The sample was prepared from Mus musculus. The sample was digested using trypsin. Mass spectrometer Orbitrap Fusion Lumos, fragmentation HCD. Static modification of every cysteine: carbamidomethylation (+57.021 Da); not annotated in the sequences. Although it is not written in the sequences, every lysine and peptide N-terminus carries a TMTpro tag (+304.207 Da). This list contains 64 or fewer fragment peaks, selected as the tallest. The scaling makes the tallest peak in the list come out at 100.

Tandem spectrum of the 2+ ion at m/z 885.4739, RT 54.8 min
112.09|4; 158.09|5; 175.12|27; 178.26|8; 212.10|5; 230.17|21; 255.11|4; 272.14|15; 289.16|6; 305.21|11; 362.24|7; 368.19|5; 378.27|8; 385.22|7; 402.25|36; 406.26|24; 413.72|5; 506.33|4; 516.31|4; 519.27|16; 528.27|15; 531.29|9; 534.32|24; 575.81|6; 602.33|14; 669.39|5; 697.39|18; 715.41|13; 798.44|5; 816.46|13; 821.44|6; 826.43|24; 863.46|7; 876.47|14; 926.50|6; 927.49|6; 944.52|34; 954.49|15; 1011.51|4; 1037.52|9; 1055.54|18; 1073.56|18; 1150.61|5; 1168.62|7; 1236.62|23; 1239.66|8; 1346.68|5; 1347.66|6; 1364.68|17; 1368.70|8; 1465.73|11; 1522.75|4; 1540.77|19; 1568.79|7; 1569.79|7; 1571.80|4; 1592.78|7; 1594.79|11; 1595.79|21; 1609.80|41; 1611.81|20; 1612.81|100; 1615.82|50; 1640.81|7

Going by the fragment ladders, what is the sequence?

Precursor: m/z 885.4739; charge: 2+; neutral mass: 1768.933 Da.

y ions: C-terminus first, starting mass water plus a proton (19.018):
y1 175.12: +156.10 = R
y2 289.16: +114.04 = N
y3 402.25: +113.09 = L/I
y4 531.29: +129.04 = E
y5 602.33: +71.04 = A
y6 715.41: +113.08 = L/I
y7 816.46: +101.05 = T
y8 944.52: +128.06 = Q
y9 1073.56: +129.04 = E
y10 1236.62: +163.06 = Y
y11 1364.68: +128.06 = Q
Between the last y ion and the whole peptide (MH+): 405.26 = T with the terminal +304.21

We read the b series from the N-terminus, starting from a proton (1.007):
b1 406.26: +405.25 = T with the terminal +304.21
b2 534.32: +128.06 = Q
b3 697.39: +163.07 = Y
b4 826.43: +129.04 = E
b5 954.49: +128.06 = Q
b6 1055.54: +101.05 = T
b7 1168.62: +113.08 = L/I
b8 1239.66: +71.04 = A
b9 1368.70: +129.04 = E
Taking water and the last b ion from MH+ leaves 383.23 = residues not identified by this step

This spectrum was matched to TQYEQTLAELNR, which has a computed mass of 1768.928 Da. Note that the steps do not separate L from I.

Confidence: 99%
Peak assignments: 112.09: R-NH3 immonium, 158.09: y1-NH3, 175.12: y1, 272.14: y2-NH3, 289.16: y2, 305.21: whole tag, 378.27: a1, 385.22: y3-NH3, 402.25: y3, 406.26: b1, 506.33: a2, 516.31: b2-H2O, 531.29: y4, 534.32: b2, 602.33: y5, 669.39: a3, 697.39: b3, 715.41: y6, 816.46: y7, 826.43: b4, 876.47: parent-H2O++, 926.50: y8-H2O, 927.49: y8-NH3, 944.52: y8, 954.49: b5, 1037.52: b6-H2O, 1055.54: b6, 1073.56: y9, 1150.61: b7-H2O, 1168.62: b7, 1236.62: y10, 1239.66: b8, 1346.68: y11-H2O, 1347.66: y11-NH3, 1364.68: y11, 1368.70: b9